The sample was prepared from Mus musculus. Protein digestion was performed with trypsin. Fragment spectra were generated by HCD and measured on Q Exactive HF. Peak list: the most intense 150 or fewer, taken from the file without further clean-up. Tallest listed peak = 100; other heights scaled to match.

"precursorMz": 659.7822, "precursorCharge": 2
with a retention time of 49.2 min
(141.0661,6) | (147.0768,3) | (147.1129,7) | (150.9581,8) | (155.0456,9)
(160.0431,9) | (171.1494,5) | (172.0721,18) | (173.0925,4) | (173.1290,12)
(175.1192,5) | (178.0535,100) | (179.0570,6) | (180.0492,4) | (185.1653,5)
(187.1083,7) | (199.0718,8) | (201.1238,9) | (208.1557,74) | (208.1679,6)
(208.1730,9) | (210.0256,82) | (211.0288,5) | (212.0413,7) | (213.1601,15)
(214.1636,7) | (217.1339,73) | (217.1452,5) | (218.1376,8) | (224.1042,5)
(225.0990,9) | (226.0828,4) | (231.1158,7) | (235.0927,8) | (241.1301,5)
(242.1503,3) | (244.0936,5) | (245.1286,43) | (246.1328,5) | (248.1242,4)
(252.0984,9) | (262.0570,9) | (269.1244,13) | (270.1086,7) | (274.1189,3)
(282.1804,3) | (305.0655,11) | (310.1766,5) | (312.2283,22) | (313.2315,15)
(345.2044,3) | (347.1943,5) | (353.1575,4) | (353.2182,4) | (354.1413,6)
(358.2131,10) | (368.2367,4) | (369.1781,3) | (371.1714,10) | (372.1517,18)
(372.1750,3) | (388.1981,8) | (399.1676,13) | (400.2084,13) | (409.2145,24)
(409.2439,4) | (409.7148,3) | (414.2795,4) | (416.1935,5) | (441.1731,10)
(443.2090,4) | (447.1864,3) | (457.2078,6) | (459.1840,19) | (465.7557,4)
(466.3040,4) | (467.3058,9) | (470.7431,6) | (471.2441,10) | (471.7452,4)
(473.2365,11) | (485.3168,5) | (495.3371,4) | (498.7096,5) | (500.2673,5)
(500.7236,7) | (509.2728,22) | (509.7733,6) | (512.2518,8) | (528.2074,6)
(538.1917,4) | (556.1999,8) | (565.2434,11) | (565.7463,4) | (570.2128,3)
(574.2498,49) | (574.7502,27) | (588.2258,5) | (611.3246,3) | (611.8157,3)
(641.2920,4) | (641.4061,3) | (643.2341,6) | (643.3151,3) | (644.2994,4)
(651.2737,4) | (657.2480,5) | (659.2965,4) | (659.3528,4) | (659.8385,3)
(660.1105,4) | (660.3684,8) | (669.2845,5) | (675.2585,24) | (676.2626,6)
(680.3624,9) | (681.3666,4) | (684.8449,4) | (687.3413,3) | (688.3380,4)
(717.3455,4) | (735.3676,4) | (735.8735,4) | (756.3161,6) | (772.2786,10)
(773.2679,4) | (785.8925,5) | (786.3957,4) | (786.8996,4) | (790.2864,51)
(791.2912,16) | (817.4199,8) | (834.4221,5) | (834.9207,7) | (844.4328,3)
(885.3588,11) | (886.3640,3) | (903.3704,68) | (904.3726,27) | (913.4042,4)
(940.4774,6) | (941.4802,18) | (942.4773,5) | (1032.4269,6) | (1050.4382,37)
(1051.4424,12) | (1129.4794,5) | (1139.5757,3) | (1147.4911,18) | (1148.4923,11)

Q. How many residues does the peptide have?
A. Its length is 12 residues.

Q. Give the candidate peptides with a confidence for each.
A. GNPFLDSESHSE
Certainty: 99%

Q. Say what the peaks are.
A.
m/z 235.0927: y2+
m/z 372.1517: y3+
m/z 459.1840: y4+
m/z 588.2258: y5+
m/z 675.2585: y6+
m/z 790.2864: y7+
m/z 903.3704: y8+
m/z 1050.4382: y9+
m/z 1147.4911: y10+
m/z 574.2498: y10++
m/z 172.0721: b2+
m/z 269.1244: b3+
m/z 416.1935: b4+
m/z 644.2994: b6+
m/z 354.1413: y3-H2O+
m/z 441.1731: y4-H2O+
m/z 570.2128: y5-H2O+
m/z 657.2480: y6-H2O+
m/z 772.2786: y7-H2O+
m/z 885.3588: y8-H2O+
m/z 1032.4269: y9-H2O+
m/z 1129.4794: y10-H2O+
m/z 565.2434: y10-H2O++
m/z 155.0456: b2-NH3+
m/z 252.0984: b3-NH3+
m/z 399.1676: b4-NH3+
m/z 512.2518: b5-NH3+
m/z 241.1301: a3+
m/z 388.1981: a4+
m/z 651.2737: p-NH3++
m/z 358.2131: internal PFL
m/z 473.2365: internal PFLD
m/z 565.7463: y10-H2O++ iso1
m/z 574.7502: y10++ iso1
m/z 676.2626: y6+ iso1
m/z 791.2912: y7+ iso1
m/z 886.3640: y8-H2O+ iso1
m/z 904.3726: y8+ iso1
m/z 1051.4424: y9+ iso1
m/z 1148.4923: y10+ iso1

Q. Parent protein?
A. Monocyte differentiation antigen CD14 (Cd14, P10810), residues 322 to 333.

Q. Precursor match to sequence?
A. The m/z should be 659.7809 in theory, so the error is +1.9 ppm.

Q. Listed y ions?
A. y2, y3, y4, y5, y6, y7, y8, y9 and y10.